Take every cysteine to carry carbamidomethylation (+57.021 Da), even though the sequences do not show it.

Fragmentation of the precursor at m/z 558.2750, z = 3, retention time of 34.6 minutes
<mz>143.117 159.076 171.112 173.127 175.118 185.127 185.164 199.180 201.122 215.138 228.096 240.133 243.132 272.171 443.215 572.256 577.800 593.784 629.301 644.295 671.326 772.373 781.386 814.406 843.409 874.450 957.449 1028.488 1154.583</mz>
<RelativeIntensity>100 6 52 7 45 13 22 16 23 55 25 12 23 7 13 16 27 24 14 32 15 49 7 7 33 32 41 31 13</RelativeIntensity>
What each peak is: 175.118 (y1 +R), 443.215 (y3 +HM), 572.256 (y4 +E), 671.326 (y5 +V), 772.373 (y6 +T), 843.409 (y7 +A), 957.449 (y8 +N), 1028.488 (y9 +A), 593.784 (y11(2+) +SA), 629.301 (y12(2+) +A), 171.112 (b2 +GL), 240.133 (b3-H2O), 143.117 (a2), 159.076 (internal SA), 173.127 (internal LS-CO), 201.122 (internal LS)
Assignment: GLSSAASAANATVEHMR
Confidence in the match: 99%
Formula: C67H113N23O25S; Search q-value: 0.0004; Residues whose order the peaks leave open: G1-L2, S3-A5, S7-A8, H15-M16

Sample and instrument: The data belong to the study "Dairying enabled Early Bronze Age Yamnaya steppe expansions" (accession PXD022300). Sample conditions: organism: Homo sapiens; material: dental calculus (ancient). The proteins underwent trypsin digestion. The spectra were recorded on Q Exactive HF.